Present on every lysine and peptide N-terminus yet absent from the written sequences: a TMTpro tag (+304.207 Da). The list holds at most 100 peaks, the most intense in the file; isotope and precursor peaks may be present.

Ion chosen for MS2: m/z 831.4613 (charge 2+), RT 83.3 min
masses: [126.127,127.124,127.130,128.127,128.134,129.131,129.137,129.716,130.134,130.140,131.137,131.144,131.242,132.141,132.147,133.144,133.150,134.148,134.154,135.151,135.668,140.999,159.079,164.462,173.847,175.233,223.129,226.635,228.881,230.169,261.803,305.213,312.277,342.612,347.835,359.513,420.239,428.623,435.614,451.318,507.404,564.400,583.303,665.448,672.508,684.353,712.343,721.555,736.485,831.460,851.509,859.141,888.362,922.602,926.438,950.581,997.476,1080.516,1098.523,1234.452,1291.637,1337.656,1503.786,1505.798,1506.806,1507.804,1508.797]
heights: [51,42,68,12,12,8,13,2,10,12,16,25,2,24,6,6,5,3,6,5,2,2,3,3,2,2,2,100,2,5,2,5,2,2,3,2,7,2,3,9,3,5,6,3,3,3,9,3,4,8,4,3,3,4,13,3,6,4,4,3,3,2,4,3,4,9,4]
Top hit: DYEVDATLK
Est. probability: 99%
Modifications: only the fixed ones
Formula: C62[13C]14H122N12[15N]4O24
Monoisotopic mass: 1660.9169 Da
Precursor error: -5.3 ppm
Explained intensity: 68%
Bonds covered: 8 of 8
Source protein: Collagen alpha-2(I) chain (Col1a2, Q01149)
Measured neutral mass: 1660.908 Da
Peak assignments:
reporter ion 127.130
reporter ion 126.127
reporter ion 127.124
reporter ion 131.144
reporter ion 132.141
reporter ion 131.137
b5 926.438
reporter ion 129.137
reporter ion 130.140
reporter ion 128.134
reporter ion 128.127
reporter ion 130.134
y1 451.318
b3 712.343
reporter ion 129.131
parent++ 831.460
b1 420.239
reporter ion 133.144
reporter ion 132.147
reporter ion 134.154
b2 583.303
b6 997.476
reporter ion 133.150
reporter ion 135.151
y2 564.400
intact tag 305.213
b7 1098.523
y5 851.509
y4 736.485
b7-H2O 1080.516
y3 665.448
reporter ion 134.148
y6 950.581
a3 684.353

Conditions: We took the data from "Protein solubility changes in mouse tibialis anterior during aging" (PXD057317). Biological source: Mus musculus. The peptides come from proteins digested with trypsin. Setup: Orbitrap Exploris 480, HCD.